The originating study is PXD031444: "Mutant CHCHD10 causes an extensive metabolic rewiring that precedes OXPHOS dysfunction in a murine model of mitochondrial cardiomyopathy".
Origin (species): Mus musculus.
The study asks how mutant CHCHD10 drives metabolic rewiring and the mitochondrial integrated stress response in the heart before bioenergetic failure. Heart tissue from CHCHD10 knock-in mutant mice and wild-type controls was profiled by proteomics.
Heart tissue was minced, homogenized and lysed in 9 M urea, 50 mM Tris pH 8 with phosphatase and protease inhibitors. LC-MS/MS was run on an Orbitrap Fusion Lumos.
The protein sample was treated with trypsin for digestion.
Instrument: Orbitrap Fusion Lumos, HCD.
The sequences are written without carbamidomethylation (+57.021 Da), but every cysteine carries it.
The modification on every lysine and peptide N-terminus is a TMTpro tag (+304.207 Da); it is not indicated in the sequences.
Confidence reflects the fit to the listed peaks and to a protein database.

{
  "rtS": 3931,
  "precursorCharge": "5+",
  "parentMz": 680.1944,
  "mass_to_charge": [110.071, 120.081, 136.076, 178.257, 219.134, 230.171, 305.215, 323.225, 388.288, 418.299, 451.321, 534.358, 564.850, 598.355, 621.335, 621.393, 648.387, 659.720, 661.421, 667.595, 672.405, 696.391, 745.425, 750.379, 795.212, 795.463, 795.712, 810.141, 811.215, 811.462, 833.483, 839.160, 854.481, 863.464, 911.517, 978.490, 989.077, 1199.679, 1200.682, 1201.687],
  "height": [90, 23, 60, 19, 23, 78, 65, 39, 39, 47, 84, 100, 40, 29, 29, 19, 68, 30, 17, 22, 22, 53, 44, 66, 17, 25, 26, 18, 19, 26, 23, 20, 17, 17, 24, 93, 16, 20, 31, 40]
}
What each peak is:
ion	m/z
y1	451.321
y2	598.355
y3	745.425
b1	418.299
b3	696.391
b4++	564.850
b5++	621.393
b9+++	672.405
b13+++	810.141
b14+++	839.160
y2-CH4SO	534.358
int DKI	661.421
Imm-H	110.071
Imm-F	120.081
Imm-Y	136.076
tag ion	305.215
Peptide candidates:
* LYDKIDPEKLSVNSHFM(ox)K - 0.99
Modified residues: oxidation on M17; Precursor error: +2.6 ppm; Bond coverage: 10 of 17; Source protein: Acyl carrier protein, mitochondrial (Ndufab1, Q9CR21); Precursor neutral mass: 3395.936 Da